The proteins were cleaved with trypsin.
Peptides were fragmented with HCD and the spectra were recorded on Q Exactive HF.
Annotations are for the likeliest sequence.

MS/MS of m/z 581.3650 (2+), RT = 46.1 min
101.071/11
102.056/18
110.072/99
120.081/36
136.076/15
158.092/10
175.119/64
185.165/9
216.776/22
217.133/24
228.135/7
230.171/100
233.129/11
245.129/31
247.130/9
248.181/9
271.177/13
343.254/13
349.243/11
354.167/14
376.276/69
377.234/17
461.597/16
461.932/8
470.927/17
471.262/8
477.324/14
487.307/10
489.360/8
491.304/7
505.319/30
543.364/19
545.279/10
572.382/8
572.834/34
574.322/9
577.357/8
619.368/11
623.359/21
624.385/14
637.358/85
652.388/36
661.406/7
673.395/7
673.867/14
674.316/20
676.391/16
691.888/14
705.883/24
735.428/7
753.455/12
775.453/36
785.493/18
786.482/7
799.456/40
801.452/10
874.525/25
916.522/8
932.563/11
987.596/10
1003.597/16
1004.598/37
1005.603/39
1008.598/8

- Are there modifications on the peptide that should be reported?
  Yes, this peptide carries a TMT 6/10/11-plex tag on the N-terminus.

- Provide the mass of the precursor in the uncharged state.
  The neutral mass is 1160.715 Da, from (m/z − 1.00728) × 2.

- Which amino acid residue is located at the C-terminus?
  That is arginine (R).

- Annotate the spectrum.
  [(102.056, "immonium E"), (120.081, "immonium F"), (158.092, "y(1)-NH3"), (175.119, "y(1)"), (230.171, "cleaved tag"), (271.177, "y(2)-NH3"), (349.243, "a(1)"), (377.234, "b(1)"), (543.364, "y(5)"), (619.368, "b(3)"), (676.391, "b(4)"), (775.453, "b(5)"), (785.493, "y(7)"), (874.525, "b(6)"), (987.596, "b(7)")]

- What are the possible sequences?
  [TMT6plex]-FIEGVVLR 0.99